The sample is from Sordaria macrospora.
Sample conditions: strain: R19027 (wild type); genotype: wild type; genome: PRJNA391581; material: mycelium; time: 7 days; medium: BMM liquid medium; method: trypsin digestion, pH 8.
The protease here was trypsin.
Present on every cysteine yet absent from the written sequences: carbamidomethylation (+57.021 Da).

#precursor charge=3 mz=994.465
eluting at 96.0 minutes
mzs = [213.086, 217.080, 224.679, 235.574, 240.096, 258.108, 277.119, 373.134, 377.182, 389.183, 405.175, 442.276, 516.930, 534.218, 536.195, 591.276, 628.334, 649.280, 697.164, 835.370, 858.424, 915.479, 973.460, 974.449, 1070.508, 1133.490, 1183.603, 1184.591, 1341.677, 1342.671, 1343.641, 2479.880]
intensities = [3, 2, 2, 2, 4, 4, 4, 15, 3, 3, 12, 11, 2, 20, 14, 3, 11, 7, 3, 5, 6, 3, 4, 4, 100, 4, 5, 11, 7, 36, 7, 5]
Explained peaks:
ion	m/z
y4	442.276
y6 +GE	628.334
y8 +TE	858.424
y9 +D	973.460
y10 +P	1070.508
y11 +I	1183.603
b3 +DEQ	373.134
b4 +Y	536.195
b5 +I	649.280
b6 +W	835.370
a2	217.080
PD internal	213.086
EQ-H2O internal	240.096
EQ internal	258.108
Call: DEQYIWESSAGGTFNIIPDTEGEPLGR, 0.90
PTMs: none; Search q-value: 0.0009; Protein: Histidine kinase/HSP90-like ATPase domain-containing protein (SMACR_04445, A0A8S8ZWW4); Protein's organism: Sordaria macrospora; Order taken from the database: D1-Q3, E7-I16, T20-E21, G22-E23, P24-R27